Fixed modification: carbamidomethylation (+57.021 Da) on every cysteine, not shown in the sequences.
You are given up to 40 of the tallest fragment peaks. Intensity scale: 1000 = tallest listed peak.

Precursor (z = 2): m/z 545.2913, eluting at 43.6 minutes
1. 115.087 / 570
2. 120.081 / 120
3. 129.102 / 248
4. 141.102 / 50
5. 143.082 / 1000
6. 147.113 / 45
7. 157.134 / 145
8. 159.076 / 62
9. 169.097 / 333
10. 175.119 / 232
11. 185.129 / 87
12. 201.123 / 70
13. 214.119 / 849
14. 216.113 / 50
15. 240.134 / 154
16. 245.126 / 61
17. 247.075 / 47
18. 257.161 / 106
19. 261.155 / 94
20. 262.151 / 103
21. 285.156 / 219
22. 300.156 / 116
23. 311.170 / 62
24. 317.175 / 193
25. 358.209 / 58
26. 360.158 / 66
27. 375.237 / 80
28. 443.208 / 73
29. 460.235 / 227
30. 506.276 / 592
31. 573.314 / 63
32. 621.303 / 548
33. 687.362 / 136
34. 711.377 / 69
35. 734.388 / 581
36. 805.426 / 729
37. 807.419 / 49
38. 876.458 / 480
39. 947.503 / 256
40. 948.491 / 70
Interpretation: AAAAALDMLSR
Probability: 99%
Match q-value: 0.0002; Measured neutral mass: 1088.568 Da; Order not fixed by the main ion series: none
Peaks accounted for:
ion	m/z
b2	143.082
b3	214.119
y7	805.426
y4	506.276
y6	734.388
a2	115.087
y5	621.303
y8	876.458
y9	947.503
y1	175.119
b4	285.156
internal AL-28	157.134
internal ALD	300.156
a4	257.161
y2	262.151
internal AL	185.129
y3	375.237
internal LS	201.123
internal LDM	360.158
y2-17	245.126
y3-17	358.209
internal DM	247.075

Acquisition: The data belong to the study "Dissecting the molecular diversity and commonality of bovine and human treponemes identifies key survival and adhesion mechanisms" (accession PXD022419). Comparative genomics of bovine digital dermatitis treponemes, human treponemes and a bovine gastrointestinal treponeme, supported by shotgun proteomics of the sequenced strains grown in routine culture. Proteomes were used to confirm expression of genes unique to bovine strains, such as the phosphate utilisation cluster and the mannuronic acid sugar pathway. Sample details: organism: Treponema pedis; material: cell pellet. The proteins underwent trypsin digestion. Instrument | Q Exactive.